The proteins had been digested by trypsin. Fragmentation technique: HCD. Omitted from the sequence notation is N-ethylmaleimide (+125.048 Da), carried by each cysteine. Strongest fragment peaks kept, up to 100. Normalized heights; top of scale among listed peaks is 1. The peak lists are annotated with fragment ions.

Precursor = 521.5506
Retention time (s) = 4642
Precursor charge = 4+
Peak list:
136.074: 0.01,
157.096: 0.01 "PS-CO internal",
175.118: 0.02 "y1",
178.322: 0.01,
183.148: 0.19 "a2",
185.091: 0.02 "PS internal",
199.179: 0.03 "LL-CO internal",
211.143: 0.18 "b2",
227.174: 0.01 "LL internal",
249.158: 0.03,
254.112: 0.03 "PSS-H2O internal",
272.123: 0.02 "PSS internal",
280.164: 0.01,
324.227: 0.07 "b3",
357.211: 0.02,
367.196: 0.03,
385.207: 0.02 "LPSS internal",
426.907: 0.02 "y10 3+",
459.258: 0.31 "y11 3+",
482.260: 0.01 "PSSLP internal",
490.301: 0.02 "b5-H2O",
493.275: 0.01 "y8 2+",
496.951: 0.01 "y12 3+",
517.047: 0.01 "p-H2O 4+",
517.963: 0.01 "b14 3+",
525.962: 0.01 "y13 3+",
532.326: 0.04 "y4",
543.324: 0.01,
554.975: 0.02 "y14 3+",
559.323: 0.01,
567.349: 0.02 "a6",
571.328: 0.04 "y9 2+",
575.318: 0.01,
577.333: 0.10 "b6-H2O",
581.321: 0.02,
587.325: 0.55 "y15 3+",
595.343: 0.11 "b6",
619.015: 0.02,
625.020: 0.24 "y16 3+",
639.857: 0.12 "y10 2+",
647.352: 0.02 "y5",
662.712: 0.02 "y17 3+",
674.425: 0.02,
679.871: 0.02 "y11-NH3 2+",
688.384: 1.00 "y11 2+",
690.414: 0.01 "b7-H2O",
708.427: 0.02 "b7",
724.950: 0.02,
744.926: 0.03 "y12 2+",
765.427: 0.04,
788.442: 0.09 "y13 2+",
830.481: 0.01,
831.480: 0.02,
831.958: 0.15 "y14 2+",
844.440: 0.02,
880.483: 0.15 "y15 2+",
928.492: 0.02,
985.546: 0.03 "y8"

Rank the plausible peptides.
PLLPSSLPHRPQIDMLIR, firm, 99%

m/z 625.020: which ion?
m/z 625.020 is assigned as y16 3+, that is, the last 16 residues (LPSSLPHRPQIDMLIR), charge 3+.

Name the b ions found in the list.
b2, b3, b6, b7 and b14.

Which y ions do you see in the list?
y1, y4, y5, y8, y9, y10, y11, y12, y13, y14, y15, y16 and y17.

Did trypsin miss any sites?
Zero.